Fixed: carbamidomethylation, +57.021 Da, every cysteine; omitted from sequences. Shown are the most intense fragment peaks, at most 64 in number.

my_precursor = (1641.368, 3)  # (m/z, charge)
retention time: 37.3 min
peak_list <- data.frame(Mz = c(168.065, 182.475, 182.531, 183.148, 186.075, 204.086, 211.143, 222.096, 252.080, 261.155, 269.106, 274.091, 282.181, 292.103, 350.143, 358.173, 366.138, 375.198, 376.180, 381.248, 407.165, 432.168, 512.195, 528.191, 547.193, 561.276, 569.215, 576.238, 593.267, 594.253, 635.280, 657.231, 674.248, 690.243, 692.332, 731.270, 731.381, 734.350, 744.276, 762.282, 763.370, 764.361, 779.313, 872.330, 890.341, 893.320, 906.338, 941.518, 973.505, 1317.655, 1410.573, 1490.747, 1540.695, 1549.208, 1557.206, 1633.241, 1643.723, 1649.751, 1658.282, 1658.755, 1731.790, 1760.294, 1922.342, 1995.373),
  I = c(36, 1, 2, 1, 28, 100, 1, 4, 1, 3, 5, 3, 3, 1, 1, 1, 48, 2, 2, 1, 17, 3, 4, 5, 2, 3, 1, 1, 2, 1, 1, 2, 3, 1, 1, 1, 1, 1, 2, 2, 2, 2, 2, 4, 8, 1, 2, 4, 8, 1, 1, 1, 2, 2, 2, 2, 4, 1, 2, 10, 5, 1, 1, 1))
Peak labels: nothing assigned
Best candidate: unknown
Precursor neutral mass: 4921.082 Da

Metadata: Proteins were subjected to digestion with trypsin. The peptide ions were fragmented by HCD.